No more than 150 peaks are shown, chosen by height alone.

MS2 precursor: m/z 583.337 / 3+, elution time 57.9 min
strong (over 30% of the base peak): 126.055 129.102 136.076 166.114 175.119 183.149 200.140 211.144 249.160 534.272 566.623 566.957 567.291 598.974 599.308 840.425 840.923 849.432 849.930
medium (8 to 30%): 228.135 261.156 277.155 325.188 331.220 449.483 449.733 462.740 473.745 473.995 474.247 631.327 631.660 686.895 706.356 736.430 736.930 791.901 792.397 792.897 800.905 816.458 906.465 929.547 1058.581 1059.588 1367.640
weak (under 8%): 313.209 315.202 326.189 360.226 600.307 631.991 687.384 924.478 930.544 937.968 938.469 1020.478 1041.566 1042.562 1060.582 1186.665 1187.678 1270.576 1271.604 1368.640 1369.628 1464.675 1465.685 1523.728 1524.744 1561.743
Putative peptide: LYVSVKEIGGLTQVNK, probability 99%
Modified residues: none; Elemental formula: C79H134N20O24; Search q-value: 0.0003; Precursor neutral mass: 1746.989 Da
Interpreted peaks: y2+ at 261.16, y3+ at 360.23, y8+ at 816.46, y9+ at 929.55, y10+ at 1058.58, y13++ at 686.90, y14++ at 736.43, b2+ at 277.16, y1-H2O+ at 129.10, y10-NH3+ at 1041.57, a2+ at 249.16, int IGG at 228.14, int SVK at 315.20, Y immonium at 136.08, y14++ 13C at 736.93, y9+ 13C at 930.54, y10-NH3+ 13C at 1042.56, y10+ 13C at 1059.59, y10+ 13C2 at 1060.58

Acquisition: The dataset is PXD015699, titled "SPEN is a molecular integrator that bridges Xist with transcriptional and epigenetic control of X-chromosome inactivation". The sample comes from Mus musculus. Sample details: material: nuclear extract; extract: GFP-trap immunoprecipitate. Digested with trypsin. Note that the data were acquired on Q Exactive HF-X with HCD fragmentation.